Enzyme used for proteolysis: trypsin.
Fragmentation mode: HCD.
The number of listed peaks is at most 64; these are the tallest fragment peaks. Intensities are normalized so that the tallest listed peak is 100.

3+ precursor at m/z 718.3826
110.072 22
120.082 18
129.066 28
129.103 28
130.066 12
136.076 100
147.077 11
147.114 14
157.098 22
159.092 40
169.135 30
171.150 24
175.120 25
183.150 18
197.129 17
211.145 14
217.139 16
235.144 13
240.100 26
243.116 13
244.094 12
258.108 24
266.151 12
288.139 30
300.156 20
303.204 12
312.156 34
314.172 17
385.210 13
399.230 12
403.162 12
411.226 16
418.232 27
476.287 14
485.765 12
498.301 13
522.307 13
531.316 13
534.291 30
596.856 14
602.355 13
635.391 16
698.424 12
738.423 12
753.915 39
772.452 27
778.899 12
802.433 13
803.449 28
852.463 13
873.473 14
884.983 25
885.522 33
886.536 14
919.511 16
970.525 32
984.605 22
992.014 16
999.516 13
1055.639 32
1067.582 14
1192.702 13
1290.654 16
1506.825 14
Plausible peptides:
* VVDALVPLAEM(+15.99)FNYVSTLR	confident, 99%
Chemical formula: C98H157N23O29S; Monoisotopic mass: 2152.1238 Da; Bond coverage: 9 of 18; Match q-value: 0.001; Measured neutral mass: 2152.126 Da; Residues the ladder does not order: V1-D3, P7-M11, Y14-V15, S16-L18
Identified fragments: 175.12 = y1; 476.29 = y4; 738.42 = y6; 852.46 = y7; 999.52 = y8; 778.90 = y13++; 884.98 = y15++; 314.17 = b3; 385.21 = b4; 498.30 = b5; 171.15 = a2; 300.16 = int. DAL; 399.23 = int. VDAL; 411.23 = int. PLAE; 120.08 = immonium F; 136.08 = immonium Y
Probably mixed in: EQYWSPVDVYVGGAEHAVLHLLYAR/4 at m/z 718.87, with 258.11 = b2; 522.31 = y4; 635.39 = y5; 772.45 = y6; 984.61 = y8; 1055.64 = y9; 1192.70 = y10; 1506.83 = y14